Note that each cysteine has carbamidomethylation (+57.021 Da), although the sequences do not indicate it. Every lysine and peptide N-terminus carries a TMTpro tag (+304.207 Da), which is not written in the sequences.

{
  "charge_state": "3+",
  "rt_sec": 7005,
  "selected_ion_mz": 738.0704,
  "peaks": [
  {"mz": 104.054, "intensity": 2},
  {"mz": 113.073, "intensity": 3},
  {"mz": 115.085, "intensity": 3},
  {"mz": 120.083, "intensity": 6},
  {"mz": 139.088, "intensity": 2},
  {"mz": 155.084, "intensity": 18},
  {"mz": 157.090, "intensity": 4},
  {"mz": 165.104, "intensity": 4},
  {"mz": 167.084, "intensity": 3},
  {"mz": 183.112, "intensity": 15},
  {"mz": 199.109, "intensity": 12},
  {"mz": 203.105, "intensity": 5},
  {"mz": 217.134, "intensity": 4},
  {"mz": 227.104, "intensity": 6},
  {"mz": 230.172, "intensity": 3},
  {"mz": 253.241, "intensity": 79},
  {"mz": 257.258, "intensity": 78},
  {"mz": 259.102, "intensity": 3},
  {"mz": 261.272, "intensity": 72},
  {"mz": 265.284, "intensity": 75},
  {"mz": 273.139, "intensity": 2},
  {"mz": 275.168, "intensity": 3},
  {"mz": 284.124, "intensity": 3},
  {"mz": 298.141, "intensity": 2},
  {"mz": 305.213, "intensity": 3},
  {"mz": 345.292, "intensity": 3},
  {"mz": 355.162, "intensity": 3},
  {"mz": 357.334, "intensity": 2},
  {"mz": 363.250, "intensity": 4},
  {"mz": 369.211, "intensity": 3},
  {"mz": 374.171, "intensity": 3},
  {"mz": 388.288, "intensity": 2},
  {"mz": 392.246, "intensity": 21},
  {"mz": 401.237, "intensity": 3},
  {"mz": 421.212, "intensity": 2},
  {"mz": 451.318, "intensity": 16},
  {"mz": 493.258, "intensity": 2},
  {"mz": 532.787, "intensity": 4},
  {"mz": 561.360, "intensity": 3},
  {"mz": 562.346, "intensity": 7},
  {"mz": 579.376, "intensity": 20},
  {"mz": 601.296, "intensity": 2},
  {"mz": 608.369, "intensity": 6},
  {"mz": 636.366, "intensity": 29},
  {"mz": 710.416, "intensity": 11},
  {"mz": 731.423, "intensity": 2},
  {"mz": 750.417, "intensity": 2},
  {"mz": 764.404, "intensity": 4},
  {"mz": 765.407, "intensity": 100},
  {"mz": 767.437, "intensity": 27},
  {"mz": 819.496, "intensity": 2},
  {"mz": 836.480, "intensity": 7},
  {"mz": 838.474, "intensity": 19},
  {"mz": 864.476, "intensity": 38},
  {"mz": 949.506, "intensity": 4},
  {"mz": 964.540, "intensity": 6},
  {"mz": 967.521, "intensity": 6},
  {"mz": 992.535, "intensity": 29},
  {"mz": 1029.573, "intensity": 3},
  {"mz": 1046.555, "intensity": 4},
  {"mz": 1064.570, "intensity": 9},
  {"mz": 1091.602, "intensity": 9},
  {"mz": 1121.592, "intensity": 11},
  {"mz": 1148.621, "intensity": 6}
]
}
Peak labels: {"451.318": "y1", "579.376": "y2", "710.416": "y3", "767.437": "y4", "838.474": "y5", "967.521": "y6", "1064.570": "y7", "532.787": "y7^2+", "1121.592": "y8", "392.246": "b1", "636.366": "b3", "765.407": "b4", "864.476": "b5", "992.535": "b6", "1091.602": "b7", "1148.621": "b8", "562.346": "y2-NH3", "750.417": "y4-NH3", "949.506": "y6-H2O", "1046.555": "y7-H2O", "608.369": "a3", "836.480": "a5", "964.540": "a6", "199.109": "int. PE-CO", "227.104": "int. PE", "284.124": "int. GPE", "298.141": "int. PEA", "355.162": "int. GPEA", "374.171": "int. PFE", "601.296": "int. PFEVQ", "104.054": "M immonium", "305.213": "whole tag"}
Possible peptides: {"SPFEVQVGPEAGMQK": 0.99}
Chemical formula: C86[13C]14H160N20[15N]4O29S | Monoisotopic mass: 2211.1855 Da | Mass error: +1.8 ppm | Intensity explained: 51% | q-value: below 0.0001 | Residues whose order the peaks leave open: P2-F3

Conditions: The origin of the sample is Cricetulus griseus. Experimental condition: run type: fraction series; strain: CHO-K1 GS; material: cells; extract: tryptic peptides, high pH reversed-phase fraction; fraction: fraction 3. Protease for the digest: trypsin. Instrument | timsTOF Pro.